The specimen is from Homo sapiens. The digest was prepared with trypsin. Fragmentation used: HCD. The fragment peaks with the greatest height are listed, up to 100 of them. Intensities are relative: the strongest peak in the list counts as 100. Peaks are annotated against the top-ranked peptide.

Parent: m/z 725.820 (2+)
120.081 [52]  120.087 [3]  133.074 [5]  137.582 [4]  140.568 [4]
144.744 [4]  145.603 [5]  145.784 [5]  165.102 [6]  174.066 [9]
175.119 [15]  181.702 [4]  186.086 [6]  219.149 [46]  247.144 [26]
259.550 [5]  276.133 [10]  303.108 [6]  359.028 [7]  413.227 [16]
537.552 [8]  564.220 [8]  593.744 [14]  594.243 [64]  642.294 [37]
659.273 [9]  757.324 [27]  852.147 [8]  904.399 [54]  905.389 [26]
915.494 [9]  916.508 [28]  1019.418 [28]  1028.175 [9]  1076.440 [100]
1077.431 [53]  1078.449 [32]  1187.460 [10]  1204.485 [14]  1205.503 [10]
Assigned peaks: 120.081 [imm. F], 175.119 [y1+], 186.086 [int QG], 219.149 [a2+], 247.144 [b2+], 276.133 [int FQ], 413.227 [y3+], 593.744 [y10-H2O++], 594.243 [y10-NH3++], 642.294 [y5+], 757.324 [y6+], 904.399 [y7+], 905.389 [b8-H2O+], 1019.418 [y8+], 1076.440 [y9+], 1187.460 [y10-NH3+]
Proposed sequence: VFQGN(deam)FDNDTHR
Match confidence: confident, 99%
Close rivals: none found
Mods: deamidation on N5 | Formula: C62H87N19O22 | Share of listed intensity explained: 68% | Bond coverage: 8 of 11 | Organism: Homo sapiens | Observed mass: 1449.625 Da | Residues the ladder does not order: V1-F2, N8-D9, T10-H11